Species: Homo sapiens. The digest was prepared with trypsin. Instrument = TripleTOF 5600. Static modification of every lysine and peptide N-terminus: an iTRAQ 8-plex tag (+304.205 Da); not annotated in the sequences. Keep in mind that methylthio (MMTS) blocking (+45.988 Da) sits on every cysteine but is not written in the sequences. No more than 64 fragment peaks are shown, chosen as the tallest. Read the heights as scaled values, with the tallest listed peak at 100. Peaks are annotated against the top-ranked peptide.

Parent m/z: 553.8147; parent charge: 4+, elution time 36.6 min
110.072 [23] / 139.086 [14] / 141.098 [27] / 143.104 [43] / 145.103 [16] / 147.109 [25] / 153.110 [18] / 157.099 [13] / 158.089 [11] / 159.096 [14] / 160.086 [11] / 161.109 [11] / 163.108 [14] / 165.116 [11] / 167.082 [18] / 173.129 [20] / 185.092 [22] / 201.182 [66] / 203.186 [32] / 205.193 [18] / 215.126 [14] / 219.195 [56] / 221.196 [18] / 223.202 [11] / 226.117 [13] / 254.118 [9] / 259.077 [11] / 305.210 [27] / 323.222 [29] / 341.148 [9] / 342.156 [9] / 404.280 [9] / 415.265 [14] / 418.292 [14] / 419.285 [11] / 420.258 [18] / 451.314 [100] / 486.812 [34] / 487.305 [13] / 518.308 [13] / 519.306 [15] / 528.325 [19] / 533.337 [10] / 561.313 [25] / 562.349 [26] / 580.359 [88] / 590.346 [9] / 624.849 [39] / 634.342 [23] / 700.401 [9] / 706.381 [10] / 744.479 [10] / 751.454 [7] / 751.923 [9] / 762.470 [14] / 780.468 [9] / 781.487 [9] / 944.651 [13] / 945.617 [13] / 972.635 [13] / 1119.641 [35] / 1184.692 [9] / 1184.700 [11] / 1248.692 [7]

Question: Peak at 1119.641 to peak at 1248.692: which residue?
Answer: The step is 129.051; glutamate (E) has residue mass 129.043 and matches it.

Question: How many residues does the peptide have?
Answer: 14 amino acid residues.

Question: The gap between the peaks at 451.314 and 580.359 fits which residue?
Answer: The gap amounts to 129.045; the matching residue is glutamate (E) at residue mass 129.043.

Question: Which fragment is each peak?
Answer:
451.31,y1
580.36,y2
780.47,y4
762.47,b4
486.81,b6²⁺
1119.64,b7
1248.69,b8
624.85,b8²⁺
562.35,y2-H2O
744.48,b4-H2O
1184.69,b8-CH4SO
305.21,tag ion

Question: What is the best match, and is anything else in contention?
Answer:
- RITSPLM[+15.9949]EPSSIEK (near certain)

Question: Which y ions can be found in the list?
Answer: y1, y2 and y4.

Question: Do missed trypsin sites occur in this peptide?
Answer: 1; cleavage was missed after R1.

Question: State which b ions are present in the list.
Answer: b4, b6, b7 and b8.